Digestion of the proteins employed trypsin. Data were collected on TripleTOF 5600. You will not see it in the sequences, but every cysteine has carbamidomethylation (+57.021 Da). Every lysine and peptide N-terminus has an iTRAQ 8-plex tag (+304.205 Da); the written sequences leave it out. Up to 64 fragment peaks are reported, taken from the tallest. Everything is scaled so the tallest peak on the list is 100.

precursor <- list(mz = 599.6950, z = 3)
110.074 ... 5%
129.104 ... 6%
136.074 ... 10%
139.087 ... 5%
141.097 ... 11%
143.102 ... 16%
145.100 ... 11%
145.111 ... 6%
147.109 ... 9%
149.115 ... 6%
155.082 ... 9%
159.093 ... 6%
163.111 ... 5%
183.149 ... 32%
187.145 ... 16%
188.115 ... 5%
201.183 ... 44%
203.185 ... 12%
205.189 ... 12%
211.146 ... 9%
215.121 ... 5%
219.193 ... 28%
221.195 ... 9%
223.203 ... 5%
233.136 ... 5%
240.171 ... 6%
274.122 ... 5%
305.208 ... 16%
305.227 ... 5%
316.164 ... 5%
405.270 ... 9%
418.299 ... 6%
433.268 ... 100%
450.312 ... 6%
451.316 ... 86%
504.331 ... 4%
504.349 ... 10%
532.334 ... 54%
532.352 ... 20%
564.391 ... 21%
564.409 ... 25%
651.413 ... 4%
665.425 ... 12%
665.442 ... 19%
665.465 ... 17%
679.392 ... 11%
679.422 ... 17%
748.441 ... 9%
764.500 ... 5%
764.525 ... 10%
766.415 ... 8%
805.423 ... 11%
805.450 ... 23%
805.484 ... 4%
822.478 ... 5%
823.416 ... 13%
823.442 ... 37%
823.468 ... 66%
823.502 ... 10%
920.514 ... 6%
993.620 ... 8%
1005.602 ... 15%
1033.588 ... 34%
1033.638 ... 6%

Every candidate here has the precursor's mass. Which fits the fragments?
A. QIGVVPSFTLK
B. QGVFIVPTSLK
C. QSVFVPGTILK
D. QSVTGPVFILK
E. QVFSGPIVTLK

QVFSGPIVTLK, candidate E.

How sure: firm
Ions assigned:
b1: 433.268
y1: 451.316
b5: 823.468
b2: 532.334
b7: 1033.588
int. PI-CO: 183.149
y2: 564.409
b5-H2O: 805.450
y3: 665.442
b3: 679.422
tag ion: 305.208
a7: 1005.602
a2: 504.349
y4: 764.525
b4-H2O: 748.441
int. PI: 211.146
a1: 405.270
int. GP: 155.082
b4: 766.415
b6: 920.514
a3: 651.413